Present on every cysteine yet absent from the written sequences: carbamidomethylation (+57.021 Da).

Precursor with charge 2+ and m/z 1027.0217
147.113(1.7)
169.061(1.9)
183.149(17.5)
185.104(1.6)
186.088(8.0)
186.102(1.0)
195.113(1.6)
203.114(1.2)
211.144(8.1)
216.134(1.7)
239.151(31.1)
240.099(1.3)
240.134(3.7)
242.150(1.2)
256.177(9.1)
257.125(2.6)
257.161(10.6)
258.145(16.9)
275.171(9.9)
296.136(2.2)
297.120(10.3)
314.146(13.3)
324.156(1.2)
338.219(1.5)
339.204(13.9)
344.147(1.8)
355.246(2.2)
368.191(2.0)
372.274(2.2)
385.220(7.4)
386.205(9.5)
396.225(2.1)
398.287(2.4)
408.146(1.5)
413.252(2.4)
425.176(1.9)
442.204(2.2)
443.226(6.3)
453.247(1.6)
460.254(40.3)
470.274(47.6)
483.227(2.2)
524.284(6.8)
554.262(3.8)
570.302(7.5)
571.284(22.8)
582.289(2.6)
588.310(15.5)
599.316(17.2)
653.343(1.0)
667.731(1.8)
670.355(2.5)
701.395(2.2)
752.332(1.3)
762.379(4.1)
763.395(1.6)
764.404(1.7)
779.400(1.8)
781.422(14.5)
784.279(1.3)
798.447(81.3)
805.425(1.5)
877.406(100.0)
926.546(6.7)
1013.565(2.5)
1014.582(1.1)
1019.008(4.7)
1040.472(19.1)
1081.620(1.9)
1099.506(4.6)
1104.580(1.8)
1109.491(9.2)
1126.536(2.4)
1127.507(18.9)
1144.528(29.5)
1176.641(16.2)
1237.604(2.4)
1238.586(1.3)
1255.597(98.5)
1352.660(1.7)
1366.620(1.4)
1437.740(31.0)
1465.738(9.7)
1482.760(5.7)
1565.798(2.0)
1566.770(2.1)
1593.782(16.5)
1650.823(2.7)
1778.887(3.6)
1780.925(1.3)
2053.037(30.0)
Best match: VRVDEYDYSKPIQGQQK 0.99
Formula: C90H141N25O30
Calculated monoisotopic mass: 2052.0276 Da
Precursor mass error: +0.6 ppm
Explained intensity: 87%
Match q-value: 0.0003
Protein: Succinate dehydrogenase [ubiquinone] flavoprotein subunit, mitochondrial (Sdha, Q8K2B3)
Taxon: Mus musculus
Measured neutral mass: 2052.029 Da
Fragment annotation: y1 = 147.113, PI-CO internal = 183.149, QG internal = 186.088, PI internal = 211.144, SK internal = 216.134, b2-NH3 = 239.151, IQ internal = 242.150, b2 = 256.177, QQ internal = 257.125, y2-H2O = 257.161, y2-NH3 = 258.145, y2 = 275.171, QGQ internal = 314.146, b3-NH3 = 338.219, PIQ internal = 339.204, VDE internal = 344.147, b3 = 355.246, y3-H2O = 385.220, y3-NH3 = 386.205, PIQG internal = 396.225, QGQQ internal = 442.204, y4-NH3 = 443.226, b4-NH3 = 453.247, y4 = 460.254, b4 = 470.274, PIQGQ internal = 524.284, y5-NH3 = 571.284, b5-NH3 = 582.289, y5 = 588.310, b5 = 599.316, y6 = 701.395, b6 = 762.379, y7-NH3 = 781.422, y7 = 798.447, b7 = 877.406, y8 = 926.546, y9 = 1013.565, b8 = 1040.472, a9 = 1099.506, b9-H2O = 1109.491, b9 = 1127.507, y10 = 1176.641, b10-NH3 = 1238.586, b10 = 1255.597, b11 = 1352.660, a12 = 1437.740, b12 = 1465.738, a13 = 1565.798, b13 = 1593.782, b14 = 1650.823, b15 = 1778.887, precursor = 2053.037

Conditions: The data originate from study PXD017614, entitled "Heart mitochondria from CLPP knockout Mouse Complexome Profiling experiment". The specimen is from Mus musculus. Recorded for this sample: material: heart mitochondria; extract: digitonin, BN-PAGE gel slices. The sample was digested using trypsin. Measurements were performed with Q Exactive as the instrument. Note that fragments of known charge are reported as if singly charged.